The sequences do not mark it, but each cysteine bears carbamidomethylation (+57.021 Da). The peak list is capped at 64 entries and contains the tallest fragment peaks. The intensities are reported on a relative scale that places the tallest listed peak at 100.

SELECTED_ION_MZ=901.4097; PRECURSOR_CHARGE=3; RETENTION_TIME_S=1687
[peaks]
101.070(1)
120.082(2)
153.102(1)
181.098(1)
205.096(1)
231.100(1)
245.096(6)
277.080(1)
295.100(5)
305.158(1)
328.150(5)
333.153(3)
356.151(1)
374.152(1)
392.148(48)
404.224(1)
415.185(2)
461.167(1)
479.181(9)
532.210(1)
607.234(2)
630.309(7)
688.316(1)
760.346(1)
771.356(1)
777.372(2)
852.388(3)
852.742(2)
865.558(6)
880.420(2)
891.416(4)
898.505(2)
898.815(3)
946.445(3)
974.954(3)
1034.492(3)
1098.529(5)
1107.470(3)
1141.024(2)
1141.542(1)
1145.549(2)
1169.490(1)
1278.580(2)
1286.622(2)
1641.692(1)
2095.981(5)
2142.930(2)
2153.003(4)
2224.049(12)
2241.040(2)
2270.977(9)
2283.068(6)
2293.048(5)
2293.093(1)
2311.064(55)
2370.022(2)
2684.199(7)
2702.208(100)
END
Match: FGQVGAGDNADHCSPAQVNFPEEQK
Certainty: 90%
Next best: none
Modified residues: only the fixed ones; Formula: C114H168N34O41S; Precursor mass error: +9.1 ppm; Explained intensity: 12%; Backbone bonds with an ion: 10 of 24; Precursor neutral mass: 2701.207 Da; Stretches of unproven order: F1-G2, G7-H12, C13-S14, P15-V18, P21-K25
Ions assigned: 2270.98 -> y21 | 630.31 -> y5 | 891.42 -> y7 | 333.15 -> b3 | 1107.47 -> y20^2 | 2370.02 -> y22 | 2142.93 -> y19 | 1286.62 -> y11 | 120.08 -> imm(F) | 777.37 -> y6 | 305.16 -> a3 | 101.07 -> imm(Q) | 205.10 -> b2 | 760.35 -> y6-17 | 1169.49 -> b12

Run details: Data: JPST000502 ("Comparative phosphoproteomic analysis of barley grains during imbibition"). Sample conditions: organism: Hordeum vulgare; strain: Golden Promise; material: embryo; extract: phosphopeptide enrichment (HAMMOC, titania). For digestion, trypsin was used. Instrument used: TripleTOF 5600.